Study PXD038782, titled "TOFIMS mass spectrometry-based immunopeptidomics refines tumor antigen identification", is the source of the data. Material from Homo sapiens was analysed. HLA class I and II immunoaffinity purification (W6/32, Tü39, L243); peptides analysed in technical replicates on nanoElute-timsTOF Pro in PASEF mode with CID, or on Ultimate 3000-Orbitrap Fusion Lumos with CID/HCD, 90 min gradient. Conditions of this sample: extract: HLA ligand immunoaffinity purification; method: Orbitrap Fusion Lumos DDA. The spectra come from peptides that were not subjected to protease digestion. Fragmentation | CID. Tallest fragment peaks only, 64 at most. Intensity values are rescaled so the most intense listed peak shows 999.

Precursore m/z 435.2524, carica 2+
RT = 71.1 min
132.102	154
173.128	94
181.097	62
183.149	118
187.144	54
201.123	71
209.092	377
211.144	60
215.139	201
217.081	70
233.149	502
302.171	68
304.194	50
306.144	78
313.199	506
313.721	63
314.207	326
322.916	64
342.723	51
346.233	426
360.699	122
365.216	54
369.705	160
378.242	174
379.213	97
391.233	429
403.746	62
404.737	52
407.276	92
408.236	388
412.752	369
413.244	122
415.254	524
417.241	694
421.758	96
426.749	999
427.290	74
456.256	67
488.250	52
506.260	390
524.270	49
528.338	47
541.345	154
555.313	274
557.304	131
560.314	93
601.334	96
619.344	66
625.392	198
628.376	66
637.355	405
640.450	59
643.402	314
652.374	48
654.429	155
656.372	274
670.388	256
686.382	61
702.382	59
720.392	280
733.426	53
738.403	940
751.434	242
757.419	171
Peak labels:
- 132.102: y1 +I
- 233.149: y2 +T
- 346.233: y3 +L
- 643.402: y6 +PLS
- 524.270: b5
- 637.355: b6 +L
- 738.403: b7 +T
- 215.139: y2-H2O
- 415.254: y4-H2O
- 528.338: y5-H2O
- 625.392: y6-H2O
- 209.092: b2-H2O
- 306.144: b3-H2O
- 506.260: b5-H2O
- 619.344: b6-H2O
- 720.392: b7-H2O
- 302.171: int(SLT)
- 314.207: int(LSL)
Peptide candidates: {"EPPLSLTI": "98%"}
Formula: C40H68N8O13
Calculated monoisotopic mass: 868.4906 Da
Source protein: Interleukin enhancer-binding factor 3 (ILF3, Q12906)
Organism: Homo sapiens